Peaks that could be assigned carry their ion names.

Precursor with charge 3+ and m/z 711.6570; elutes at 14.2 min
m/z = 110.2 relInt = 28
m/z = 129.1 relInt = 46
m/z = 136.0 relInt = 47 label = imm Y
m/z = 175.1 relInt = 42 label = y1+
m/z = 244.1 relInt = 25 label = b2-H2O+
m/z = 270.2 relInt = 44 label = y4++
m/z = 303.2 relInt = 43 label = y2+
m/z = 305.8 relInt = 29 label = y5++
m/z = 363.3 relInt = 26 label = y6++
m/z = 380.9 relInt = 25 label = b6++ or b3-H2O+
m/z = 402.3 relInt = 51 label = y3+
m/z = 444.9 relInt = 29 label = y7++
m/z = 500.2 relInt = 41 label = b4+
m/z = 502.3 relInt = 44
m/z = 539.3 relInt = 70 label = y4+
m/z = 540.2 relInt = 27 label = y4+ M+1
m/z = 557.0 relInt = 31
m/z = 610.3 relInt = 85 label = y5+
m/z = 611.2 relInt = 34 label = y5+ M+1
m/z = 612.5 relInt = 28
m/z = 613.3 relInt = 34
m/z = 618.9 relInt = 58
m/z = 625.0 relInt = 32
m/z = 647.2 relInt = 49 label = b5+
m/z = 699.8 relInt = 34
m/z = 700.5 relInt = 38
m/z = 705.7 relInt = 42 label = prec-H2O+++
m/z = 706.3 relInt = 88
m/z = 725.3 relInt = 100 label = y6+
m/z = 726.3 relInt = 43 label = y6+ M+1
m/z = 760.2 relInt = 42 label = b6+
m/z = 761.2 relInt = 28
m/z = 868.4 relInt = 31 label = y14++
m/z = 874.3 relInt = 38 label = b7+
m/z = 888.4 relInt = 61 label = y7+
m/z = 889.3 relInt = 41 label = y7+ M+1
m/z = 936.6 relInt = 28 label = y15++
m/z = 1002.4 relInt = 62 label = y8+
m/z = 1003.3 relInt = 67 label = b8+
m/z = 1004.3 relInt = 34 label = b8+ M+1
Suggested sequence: C[Carbamidomethyl]THTFINEQNYDAHVQR (almost certain, 99%)
Calculated monoisotopic mass: 2131.9494 Da
Precursor error: -0.1 ppm
Source protein: Zinc finger protein ZIPIC (ZIPIC, Q9VAB8)
Species: Drosophila melanogaster
Order taken from the database: C1-T2

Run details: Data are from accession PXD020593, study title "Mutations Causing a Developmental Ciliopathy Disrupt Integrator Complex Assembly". The study covers Drosophila melanogaster and Homo sapiens. Conditions of this sample: strain: S2. The peptides come from proteins digested with trypsin. The instrument in this experiment was Orbitrap Fusion. Fragment masses are of low resolution, good to about 0.5 m/z.